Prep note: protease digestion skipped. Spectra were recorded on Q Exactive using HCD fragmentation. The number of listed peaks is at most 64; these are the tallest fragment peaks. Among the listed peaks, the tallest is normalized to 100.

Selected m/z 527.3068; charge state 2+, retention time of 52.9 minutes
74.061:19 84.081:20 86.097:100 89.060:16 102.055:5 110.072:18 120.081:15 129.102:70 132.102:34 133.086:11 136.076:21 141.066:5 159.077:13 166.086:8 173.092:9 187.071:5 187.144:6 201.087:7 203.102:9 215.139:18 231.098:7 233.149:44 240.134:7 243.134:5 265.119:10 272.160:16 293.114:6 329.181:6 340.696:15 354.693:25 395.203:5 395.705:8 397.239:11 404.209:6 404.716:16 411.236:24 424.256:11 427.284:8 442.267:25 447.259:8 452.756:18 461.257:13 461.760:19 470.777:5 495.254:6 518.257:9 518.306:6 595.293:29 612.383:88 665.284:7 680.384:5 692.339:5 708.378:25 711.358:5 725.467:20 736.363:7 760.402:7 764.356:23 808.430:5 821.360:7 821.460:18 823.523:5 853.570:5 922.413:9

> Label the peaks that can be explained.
{"y1": 132.102, "y2": 233.149, "y7": 823.523, "b2": 231.098, "b5": 595.293, "b6": 708.378, "b6^2+": 354.693, "b7": 821.460, "b7^2+": 411.236, "b8^2+": 461.760, "y2-H2O": 215.139, "b8-H2O^2+": 452.756, "a1": 74.061, "a2": 203.102, "a6": 680.384, "p-H2O^2+": 518.306, "int. EA-CO": 173.092, "int. EA": 201.087, "L/I immonium": 86.097, "E immonium": 102.055, "H immonium": 110.072}

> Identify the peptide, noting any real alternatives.
TEARHILTL
How sure: 99%

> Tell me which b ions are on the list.
b2, b5, b6, b7 and b8.

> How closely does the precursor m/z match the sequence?
The calculated m/z equals 527.3062; accordingly, the error equals +1.1 ppm.

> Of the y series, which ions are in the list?
y1, y2 and y7.

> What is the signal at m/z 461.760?
Assignment for m/z 461.760: b8^2+, i.e. the first 8 residues (TEARHILT), charge 2+.